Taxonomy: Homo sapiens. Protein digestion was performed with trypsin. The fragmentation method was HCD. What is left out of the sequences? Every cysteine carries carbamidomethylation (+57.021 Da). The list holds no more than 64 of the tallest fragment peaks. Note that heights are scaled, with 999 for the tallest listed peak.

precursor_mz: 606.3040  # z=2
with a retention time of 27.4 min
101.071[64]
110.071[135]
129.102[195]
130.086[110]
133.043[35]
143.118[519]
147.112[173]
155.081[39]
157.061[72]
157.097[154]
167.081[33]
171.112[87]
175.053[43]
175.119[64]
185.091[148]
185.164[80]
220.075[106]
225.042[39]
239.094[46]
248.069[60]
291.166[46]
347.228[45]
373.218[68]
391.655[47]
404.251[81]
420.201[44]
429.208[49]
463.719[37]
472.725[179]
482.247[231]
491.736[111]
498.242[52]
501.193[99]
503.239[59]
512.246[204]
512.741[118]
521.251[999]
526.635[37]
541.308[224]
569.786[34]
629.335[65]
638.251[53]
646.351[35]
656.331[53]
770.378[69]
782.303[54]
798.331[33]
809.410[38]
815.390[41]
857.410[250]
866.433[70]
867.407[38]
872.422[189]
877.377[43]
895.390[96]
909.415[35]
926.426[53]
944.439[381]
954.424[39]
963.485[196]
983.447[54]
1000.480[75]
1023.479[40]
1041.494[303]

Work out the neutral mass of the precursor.
Computed: 1210.593 Da. Method: (m/z − 1.00728) × 2.

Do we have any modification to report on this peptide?
No, none to report.

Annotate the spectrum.
147.112  y1 +K
347.228  y3 +SL
404.251  y4 +G
541.308  y5 +H
656.331  y6 +D
770.378  y7 +N
857.410  y8 +S
429.208  y8^2
944.439  y9 +S
472.725  y9^2
1041.494  y10 +P
521.251  y10^2
171.112  b2 +GI
129.102  y1-18
130.086  y1-17
420.201  y8-18^2
926.426  y9-18
463.719  y9-18^2
1023.479  y10-18
512.246  y10-18^2
512.741  y10-17^2
143.118  a2
157.097  internal PS-28
167.081  internal PS-18
185.091  internal PS
501.193  internal PSSND
638.251  internal PSSNDH
110.071  imm. H

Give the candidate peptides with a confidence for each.
GIPSSNDHGSLK
ID confidence: very strong

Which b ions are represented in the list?
b2.

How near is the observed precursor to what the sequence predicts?
Referenced to the computed m/z of 606.3044, the error is -0.6 ppm.

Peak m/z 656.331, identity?
m/z 656.331: y6, the last 6 residues (DHGSLK), charge 1+.